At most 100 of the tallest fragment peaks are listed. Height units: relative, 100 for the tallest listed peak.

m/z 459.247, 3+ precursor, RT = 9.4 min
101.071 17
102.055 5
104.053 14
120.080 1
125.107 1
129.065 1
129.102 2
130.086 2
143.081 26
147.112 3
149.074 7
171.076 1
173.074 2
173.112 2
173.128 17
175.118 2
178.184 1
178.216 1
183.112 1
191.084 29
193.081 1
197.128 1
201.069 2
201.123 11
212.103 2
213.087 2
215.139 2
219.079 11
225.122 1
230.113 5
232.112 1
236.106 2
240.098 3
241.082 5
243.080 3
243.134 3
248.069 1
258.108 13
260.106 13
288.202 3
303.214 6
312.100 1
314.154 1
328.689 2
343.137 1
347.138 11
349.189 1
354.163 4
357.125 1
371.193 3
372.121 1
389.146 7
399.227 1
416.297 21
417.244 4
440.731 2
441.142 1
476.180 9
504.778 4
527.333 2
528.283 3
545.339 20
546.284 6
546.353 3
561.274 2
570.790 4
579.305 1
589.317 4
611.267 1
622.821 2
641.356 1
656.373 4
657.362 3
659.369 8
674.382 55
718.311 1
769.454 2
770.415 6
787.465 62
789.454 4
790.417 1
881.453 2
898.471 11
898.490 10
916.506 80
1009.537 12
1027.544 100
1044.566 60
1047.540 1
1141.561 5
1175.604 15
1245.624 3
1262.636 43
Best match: ISMQELEELRK - 99%
Chemical formula: C58H102N16O20S
Explained intensity: 80%
Backbone bonds with an ion: 10 of 10
Neutral mass: 1374.719 Da
Order not shown by the fragments: none
What each peak is: 101.071 immonium Q; 102.055 immonium E; 104.053 immonium M; 129.102 y1-H2O+; 130.086 y1-NH3+; 147.112 y1+; 173.128 a2+; 183.112 b2-H2O+; 191.084 int SM-CO; 201.069 int SM-H2O; 201.123 b2+; 215.139 int EL-CO; 219.079 int SM; 225.122 int EL-H2O; 230.113 int QE-CO; 232.112 int MQ-CO; 240.098 int QE-H2O; 243.134 int EL; 258.108 int QE; 260.106 int MQ; 303.214 y2+; 314.154 b3-H2O+; 328.689 y5-H2O++; 347.138 int SMQ; 371.193 int QEL; 389.146 int MQE; 416.297 y3+; 476.180 int SMQE; 527.333 y4-H2O+; 545.339 y4+; 579.305 y9-H2O++; 622.821 y10-H2O++; 656.373 y5-H2O+; 674.382 y5+; 769.454 y6-H2O+; 787.465 y6+; 898.490 y7-H2O+; 916.506 y7+; 1027.544 y8-NH3+; 1044.566 y8+; 1175.604 y9+; 1262.636 y10+

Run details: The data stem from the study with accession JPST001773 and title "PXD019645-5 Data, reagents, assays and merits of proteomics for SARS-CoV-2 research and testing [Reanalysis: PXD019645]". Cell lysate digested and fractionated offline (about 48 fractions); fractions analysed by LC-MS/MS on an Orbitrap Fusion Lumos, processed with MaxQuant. Proteins were proteolysed with trypsin. MS/MS acquired on Orbitrap Fusion Lumos.